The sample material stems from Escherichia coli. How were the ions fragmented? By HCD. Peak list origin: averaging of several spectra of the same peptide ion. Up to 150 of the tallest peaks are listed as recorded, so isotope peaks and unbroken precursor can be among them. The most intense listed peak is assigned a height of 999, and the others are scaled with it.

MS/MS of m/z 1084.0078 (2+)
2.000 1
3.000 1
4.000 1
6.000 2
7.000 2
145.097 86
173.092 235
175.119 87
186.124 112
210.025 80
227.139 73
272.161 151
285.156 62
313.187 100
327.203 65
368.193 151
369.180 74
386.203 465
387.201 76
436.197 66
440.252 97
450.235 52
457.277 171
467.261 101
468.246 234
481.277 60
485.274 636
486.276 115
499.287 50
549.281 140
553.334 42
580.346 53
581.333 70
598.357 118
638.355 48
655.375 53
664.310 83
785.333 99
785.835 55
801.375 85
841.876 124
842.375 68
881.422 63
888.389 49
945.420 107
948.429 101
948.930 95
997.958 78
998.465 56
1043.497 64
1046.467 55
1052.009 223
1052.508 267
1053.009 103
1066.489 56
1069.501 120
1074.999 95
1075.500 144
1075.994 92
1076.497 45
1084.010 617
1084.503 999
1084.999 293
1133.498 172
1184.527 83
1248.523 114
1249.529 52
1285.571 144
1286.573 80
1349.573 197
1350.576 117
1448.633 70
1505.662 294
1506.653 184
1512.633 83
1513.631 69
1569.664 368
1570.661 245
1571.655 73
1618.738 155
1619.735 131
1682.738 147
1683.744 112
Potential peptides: {"TAVNVIGYTDSTGSHDLNM[Oxidation]R": 0.99}
Elemental formula: C89H143N27O34S | Monoisotopic mass: 2166.0011 Da | Bonds covered: 17 of 19 | Residues whose order the peaks leave open: T1-A2, N18-M19
Annotation:
a2	145.097
b2	173.092
y1	175.119
b3	272.161
int. AVN	285.156
int. VNV	313.187
int. NVI	327.203
b4-18	368.193
b4-17	369.180
b4	386.203
b4 isotope	387.201
y3	436.197
a5	457.277
b5-18	467.261
b5-17	468.246
b5	485.274
b5 isotope	486.276
y4	549.281
b6-18	580.346
b6-17	581.333
b6	598.357
b7-17	638.355
b7	655.375
y5	664.310
y14^2	785.333
y14^2 isotope	785.835
y6	801.375
y15^2	841.876
y15^2 isotope	842.375
y8-64	881.422
y7	888.389
y8	945.420
y17^2	948.429
y17^2 isotope	948.930
y18^2	997.958
y18^2 isotope	998.465
y9	1046.467
p-64^2	1052.009
p-64^2 isotope	1052.508
p-64^2 2nd isotope	1053.009
y10-64	1069.501
p-18^2	1074.999
p-17^2	1075.500
p-17^2 isotope	1075.994
p-17^2 2nd isotope	1076.497
p^2	1084.010
p^2 isotope	1084.503
p^2 2nd isotope	1084.999
y10	1133.498
y11-64	1184.527
y11	1248.523
y11 isotope	1249.529
y12-64	1285.571
y12-64 isotope	1286.573
y12	1349.573
y12 isotope	1350.576
y13-64	1448.633
y14-64	1505.662
y14-64 isotope	1506.653
y13	1512.633
y13 isotope	1513.631
y14	1569.664
y14 isotope	1570.661
y14 2nd isotope	1571.655
b16	1618.738
b16 isotope	1619.735
y15	1682.738
y15 isotope	1683.744